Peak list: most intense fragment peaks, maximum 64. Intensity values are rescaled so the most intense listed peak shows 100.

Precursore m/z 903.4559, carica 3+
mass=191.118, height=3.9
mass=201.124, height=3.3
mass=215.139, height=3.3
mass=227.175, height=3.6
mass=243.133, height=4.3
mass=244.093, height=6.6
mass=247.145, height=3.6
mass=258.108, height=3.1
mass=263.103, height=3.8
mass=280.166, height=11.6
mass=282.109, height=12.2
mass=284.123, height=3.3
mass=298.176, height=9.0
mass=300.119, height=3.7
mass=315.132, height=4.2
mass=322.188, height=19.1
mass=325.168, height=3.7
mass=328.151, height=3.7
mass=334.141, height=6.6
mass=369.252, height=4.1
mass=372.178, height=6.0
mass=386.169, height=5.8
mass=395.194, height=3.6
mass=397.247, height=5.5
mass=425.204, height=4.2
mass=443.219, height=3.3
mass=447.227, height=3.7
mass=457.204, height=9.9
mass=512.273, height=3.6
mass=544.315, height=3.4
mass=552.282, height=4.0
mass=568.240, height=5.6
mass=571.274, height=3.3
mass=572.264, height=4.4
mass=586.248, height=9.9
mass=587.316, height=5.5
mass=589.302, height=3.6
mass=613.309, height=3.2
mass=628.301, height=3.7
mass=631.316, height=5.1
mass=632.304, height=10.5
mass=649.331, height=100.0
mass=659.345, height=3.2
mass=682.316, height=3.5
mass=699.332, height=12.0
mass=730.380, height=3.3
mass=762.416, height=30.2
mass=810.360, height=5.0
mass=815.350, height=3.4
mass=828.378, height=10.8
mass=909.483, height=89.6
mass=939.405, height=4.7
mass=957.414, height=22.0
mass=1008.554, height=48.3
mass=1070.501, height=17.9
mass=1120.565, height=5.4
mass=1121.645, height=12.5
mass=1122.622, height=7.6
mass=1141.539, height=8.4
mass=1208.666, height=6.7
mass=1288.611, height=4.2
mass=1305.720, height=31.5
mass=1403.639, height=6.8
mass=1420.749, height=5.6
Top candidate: AADQAELEEIAFDPSLVFIPTEFR
Confidence: 0.99
Chemical formula: C124H186N28O40
Monoisotopic mass: 2707.3381 Da
Precursor error: +2.9 ppm
Observed mass: 2707.346 Da
Stretches of unproven order: A1-D3, T21-E22, F23-R24
Interpreted peaks: 649.33 (y5), 909.48 (y7), 1008.55 (y8), 1305.72 (y11), 762.42 (y6), 957.41 (b9), 322.19 (y2), 1070.50 (b10), 1121.65 (y9), 282.11 (internal DPS-H2O), 699.33 (b7), 280.17 (internal PSL-H2O), 828.38 (b8), 632.30 (y5-NH3), 586.25 (b6), 457.20 (b5), 298.18 (internal PSL), 1141.54 (b11), 1403.64 (b13), 1208.67 (y10), 334.14 (internal AFD), 244.09 (internal DQ), 372.18 (internal ELE), 386.17 (b4), 568.24 (b6-H2O), 1420.75 (y12), 397.25 (internal PSLV), 631.32 (y5-H2O), 810.36 (b8-H2O), 939.41 (b9-H2O), 243.13 (internal EL), 1288.61 (b12), 315.13 (internal ADQ), 552.28 (y4), 263.10 (internal FD), 328.15 (internal PTE), 325.17 (y5^2), 300.12 (internal DPS), 447.23 (internal IAFD), 247.15 (internal VF), 544.32 (internal PSLVF), 215.14 (internal EL-CO), 201.12 (internal SL), 258.11 (b3)

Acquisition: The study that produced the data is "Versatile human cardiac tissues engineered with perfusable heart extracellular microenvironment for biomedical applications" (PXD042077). This sample is of Sus scrofa domesticus origin. Porcine hearts decellularized and processed to ECM hydrogel; bottom-up proteomics digestion; LC-MS/MS on Q Exactive HF. The protein sample was treated with trypsin for digestion. The fragmentation method was HCD, and the measurements were made on Q Exactive HF.